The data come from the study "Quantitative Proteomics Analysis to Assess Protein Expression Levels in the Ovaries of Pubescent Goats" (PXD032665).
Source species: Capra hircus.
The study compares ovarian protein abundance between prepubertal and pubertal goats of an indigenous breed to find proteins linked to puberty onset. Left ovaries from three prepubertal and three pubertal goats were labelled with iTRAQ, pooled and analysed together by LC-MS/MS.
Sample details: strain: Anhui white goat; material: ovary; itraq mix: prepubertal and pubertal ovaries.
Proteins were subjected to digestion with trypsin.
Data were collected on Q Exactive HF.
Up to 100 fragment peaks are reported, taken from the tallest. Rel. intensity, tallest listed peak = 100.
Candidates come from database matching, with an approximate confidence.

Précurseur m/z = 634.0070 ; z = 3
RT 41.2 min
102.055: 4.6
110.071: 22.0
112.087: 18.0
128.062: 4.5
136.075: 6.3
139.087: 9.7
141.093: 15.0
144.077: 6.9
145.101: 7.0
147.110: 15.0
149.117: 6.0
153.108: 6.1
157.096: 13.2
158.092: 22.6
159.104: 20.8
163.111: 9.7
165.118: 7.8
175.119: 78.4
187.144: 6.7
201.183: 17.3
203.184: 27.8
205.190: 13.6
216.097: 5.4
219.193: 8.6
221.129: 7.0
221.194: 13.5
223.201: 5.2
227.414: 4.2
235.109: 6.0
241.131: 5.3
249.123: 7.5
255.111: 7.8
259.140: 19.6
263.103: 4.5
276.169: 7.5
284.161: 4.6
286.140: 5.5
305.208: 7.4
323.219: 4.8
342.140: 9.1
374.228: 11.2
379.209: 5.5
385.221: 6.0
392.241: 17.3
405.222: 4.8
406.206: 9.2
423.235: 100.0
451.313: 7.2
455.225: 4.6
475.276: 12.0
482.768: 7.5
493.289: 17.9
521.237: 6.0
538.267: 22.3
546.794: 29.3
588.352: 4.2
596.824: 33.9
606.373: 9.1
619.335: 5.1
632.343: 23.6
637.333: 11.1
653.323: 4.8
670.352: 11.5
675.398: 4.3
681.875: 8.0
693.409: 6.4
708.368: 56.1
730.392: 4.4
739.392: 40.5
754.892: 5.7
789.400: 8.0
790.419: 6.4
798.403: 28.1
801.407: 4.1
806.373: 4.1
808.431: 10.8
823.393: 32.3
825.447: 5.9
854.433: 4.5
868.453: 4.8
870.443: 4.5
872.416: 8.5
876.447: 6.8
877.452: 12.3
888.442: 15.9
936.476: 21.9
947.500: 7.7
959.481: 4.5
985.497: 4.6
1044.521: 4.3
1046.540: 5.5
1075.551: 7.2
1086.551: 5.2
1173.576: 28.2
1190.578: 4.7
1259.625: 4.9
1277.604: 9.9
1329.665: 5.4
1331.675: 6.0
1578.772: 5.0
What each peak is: {"112.087": "imm R-NH3", "158.092": "y1-NH3", "175.119": "y1", "221.129": "internal FT-CO", "235.109": "internal DF-CO", "249.123": "internal FT", "259.140": "y2-NH3", "263.103": "internal DF", "276.169": "y2", "286.140": "internal DAV", "385.221": "internal DRL", "392.241": "b1", "405.222": "y3-H2O", "406.206": "y3-NH3", "423.235": "y3", "475.276": "b2-H2O", "482.768": "b6^2+", "493.289": "b2", "521.237": "y4-NH3", "538.267": "y4", "546.794": "y9^2+", "596.824": "b8^2+", "606.373": "b3", "632.343": "b9^2+", "637.333": "y5", "675.398": "b4-H2O", "681.875": "b10^2+", "693.409": "b4", "708.368": "y6", "730.392": "b11-H2O^2+", "739.392": "b11^2+", "754.892": "y13^2+", "790.419": "b5-H2O", "806.373": "y7-NH3", "808.431": "b5", "823.393": "y7", "854.433": "b13-H2O^2+", "936.476": "y8", "947.500": "b6-NH3", "1075.551": "y9-NH3", "1190.578": "y10-NH3", "1277.604": "y11-NH3"}
Peptide matches:
1. [iTRAQ8plex]-STLSDRLDAVDFTR - near certain, 99%
Modifications: an iTRAQ 8-plex tag on the N-terminus
Theoretical neutral mass: 1899.0005 Da
Error: -0.7 ppm
Bond coverage: 13 of 13
Neutral mass: 1898.999 Da